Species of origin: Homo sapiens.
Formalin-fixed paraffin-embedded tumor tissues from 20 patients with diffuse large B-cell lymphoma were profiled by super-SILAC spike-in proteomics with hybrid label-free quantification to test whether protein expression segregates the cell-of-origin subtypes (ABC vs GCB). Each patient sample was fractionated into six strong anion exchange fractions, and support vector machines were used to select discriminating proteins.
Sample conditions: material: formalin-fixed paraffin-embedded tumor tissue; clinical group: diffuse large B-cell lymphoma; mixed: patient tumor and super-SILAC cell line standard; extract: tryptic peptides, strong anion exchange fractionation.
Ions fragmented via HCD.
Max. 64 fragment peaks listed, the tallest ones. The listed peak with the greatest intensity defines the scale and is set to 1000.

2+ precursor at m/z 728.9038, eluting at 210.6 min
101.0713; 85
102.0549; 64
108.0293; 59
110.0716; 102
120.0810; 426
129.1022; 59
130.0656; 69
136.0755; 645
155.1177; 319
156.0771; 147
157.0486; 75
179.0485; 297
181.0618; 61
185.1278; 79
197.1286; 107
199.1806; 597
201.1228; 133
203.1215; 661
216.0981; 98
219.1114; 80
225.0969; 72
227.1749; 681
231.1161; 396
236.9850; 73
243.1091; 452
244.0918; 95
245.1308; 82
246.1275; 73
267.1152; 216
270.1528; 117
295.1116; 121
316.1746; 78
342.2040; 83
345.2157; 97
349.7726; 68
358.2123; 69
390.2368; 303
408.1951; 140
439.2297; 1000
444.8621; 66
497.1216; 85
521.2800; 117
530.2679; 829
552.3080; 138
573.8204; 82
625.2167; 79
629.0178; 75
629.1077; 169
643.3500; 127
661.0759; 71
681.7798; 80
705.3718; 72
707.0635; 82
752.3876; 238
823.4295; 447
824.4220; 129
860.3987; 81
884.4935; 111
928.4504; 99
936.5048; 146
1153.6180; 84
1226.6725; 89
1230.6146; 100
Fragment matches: y1 = 156.0771; y2 = 243.1091; y4 = 439.2297; y5 = 552.3080; y7 = 752.3876; y8 = 823.4295; y9 = 936.5048; y11 = 1230.6146; b2 = 227.1749; b3 = 390.2368; b4 = 521.2800; y2-H2O = 225.0969; a2 = 199.1806; internal LA = 185.1278; internal PV = 197.1286; internal ML = 245.1308; internal YM-CO = 267.1152; internal YM = 295.1116; internal LYM = 408.1951; immonium E = 102.0549; immonium H = 110.0716; immonium Y = 136.0755
ID: LLYMLAEALPVSH
Probability correct: 0.90
Next best: none found
Molecular formula: C68H109N15O18S
Error: +9.2 ppm
Backbone bonds with an ion: 9 of 12
From protein: Exportin-T (XPOT, O43592)
Organism: Homo sapiens
Stretches of unproven order: E7-A8, P10-V11